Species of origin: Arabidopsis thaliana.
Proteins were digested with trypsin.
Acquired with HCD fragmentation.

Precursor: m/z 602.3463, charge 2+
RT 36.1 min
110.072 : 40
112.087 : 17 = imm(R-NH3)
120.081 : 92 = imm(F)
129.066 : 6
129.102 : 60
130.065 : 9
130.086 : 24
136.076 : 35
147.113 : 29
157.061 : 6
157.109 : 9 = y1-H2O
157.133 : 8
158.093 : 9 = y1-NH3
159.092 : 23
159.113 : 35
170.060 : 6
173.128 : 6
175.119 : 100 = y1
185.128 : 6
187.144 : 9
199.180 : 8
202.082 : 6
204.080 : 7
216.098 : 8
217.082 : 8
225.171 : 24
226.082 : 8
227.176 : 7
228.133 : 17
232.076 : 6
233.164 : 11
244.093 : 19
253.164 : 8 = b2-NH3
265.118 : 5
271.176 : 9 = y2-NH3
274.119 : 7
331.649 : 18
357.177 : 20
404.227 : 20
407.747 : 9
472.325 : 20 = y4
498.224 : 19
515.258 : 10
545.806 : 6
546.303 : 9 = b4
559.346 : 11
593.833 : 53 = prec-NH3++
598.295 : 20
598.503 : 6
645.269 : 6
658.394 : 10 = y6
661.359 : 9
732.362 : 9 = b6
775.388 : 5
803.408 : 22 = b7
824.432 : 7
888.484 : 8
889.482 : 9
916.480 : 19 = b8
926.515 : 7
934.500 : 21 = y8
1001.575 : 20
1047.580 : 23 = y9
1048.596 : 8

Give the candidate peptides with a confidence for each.
RIFEGEALLR (99%)